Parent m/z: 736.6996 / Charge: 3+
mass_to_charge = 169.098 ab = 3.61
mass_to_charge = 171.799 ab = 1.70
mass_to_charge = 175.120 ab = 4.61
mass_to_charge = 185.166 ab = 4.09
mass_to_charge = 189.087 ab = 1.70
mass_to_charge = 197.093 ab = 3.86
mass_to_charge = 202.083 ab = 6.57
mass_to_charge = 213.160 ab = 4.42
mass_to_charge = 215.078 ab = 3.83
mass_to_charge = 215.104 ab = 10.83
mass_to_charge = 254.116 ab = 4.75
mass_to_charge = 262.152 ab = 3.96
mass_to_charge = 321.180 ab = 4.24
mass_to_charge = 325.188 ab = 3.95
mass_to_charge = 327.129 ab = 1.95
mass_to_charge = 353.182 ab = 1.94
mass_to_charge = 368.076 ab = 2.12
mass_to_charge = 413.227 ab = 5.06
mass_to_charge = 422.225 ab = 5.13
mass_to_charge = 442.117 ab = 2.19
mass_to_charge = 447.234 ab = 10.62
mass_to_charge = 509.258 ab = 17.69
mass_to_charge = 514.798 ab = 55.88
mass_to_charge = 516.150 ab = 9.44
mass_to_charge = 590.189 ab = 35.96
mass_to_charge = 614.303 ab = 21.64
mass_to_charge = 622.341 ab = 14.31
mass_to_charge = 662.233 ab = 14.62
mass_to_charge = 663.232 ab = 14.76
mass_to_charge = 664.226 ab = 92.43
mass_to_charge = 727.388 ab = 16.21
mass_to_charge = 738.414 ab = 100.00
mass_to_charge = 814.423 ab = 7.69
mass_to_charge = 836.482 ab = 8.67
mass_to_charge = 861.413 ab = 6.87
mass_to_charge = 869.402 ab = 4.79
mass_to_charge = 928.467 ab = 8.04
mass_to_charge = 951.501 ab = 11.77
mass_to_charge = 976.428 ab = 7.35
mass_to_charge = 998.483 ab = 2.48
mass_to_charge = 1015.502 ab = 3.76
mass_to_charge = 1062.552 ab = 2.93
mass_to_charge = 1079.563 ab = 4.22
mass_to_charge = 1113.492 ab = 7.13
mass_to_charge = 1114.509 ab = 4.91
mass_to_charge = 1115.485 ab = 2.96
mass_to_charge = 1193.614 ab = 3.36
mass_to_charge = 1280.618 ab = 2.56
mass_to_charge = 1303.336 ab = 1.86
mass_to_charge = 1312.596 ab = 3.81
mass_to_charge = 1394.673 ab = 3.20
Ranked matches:
1. RQQSNISNSNQDTLLSTSSK: very strong
Formula: C87H150N30O37 | Calculated monoisotopic mass: 2207.0778 Da | Matched intensity: 25% | Source protein: Dynamin-like protein (PF3D7_1145400, Q8IHR4) | Position in protein: 554-573 | Precursor neutral mass: 2207.077 Da | Residues the ladder does not order: R1-Q3, S4-N5, T13-L14, S18-K20
Identified fragments:
  321.180 y3
  422.225 y4
  509.258 y5
  622.341 y6
  836.482 y8
  951.501 y9
  1079.563 y10
  1193.614 y11
  1280.618 y12
  1394.673 y13
  413.227 b3
  614.303 b5
  727.388 b6
  814.423 b7
  928.467 b8
  1015.502 b9
  1062.552 y10-NH3
  998.483 b9-NH3

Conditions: The sample analysed here came from Plasmodium falciparum 3D7. Formaldehyde cross-linked ring-stage parasites, nuclear chromatin sonicated, anti-HA immunoprecipitation of dCas9-3HA, on-bead trypsin/LysC digestion, C18 StageTip desalting; nanoLC-MS/MS data-dependent label-free on Q Exactive HF-X. Recorded for this sample: strain: 3D7. For digestion, trypsin was used. Which instrument and fragmentation? Q Exactive HF-X and HCD.